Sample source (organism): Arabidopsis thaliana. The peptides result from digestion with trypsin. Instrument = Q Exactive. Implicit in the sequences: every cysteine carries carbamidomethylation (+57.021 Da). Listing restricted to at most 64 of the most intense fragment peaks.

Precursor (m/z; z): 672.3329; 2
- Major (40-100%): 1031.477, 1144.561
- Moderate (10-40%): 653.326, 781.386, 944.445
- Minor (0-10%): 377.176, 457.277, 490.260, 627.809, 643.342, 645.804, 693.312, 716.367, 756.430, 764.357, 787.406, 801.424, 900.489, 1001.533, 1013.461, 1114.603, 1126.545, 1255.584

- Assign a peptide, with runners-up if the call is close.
  AQLSYQYISDR (almost certain, 99%)

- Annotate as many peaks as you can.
  y3+ +SDR (377.18), y4+ +I (490.26), y5+ +Y (653.33), y6+ +Q (781.39), y7+ +Y (944.45), y8+ +S (1031.48), y9+ +L (1144.56), y6-NH3+ (764.36), y8-H2O+ (1013.46), y9-H2O+ (1126.55), y10-NH3+ (1255.58), y10-H2O++ (627.81)

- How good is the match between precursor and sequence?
  From the calculated m/z, 672.3331, an error of -0.4 ppm follows.

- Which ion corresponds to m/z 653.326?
  The signal at m/z 653.326 is annotated y5+: the last 5 residues (YISDR), charge 1+.

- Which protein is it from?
  Chaperone protein ClpC1, chloroplastic (CLPC1, Q9FI56), residues 469 to 479.

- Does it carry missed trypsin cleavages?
  No.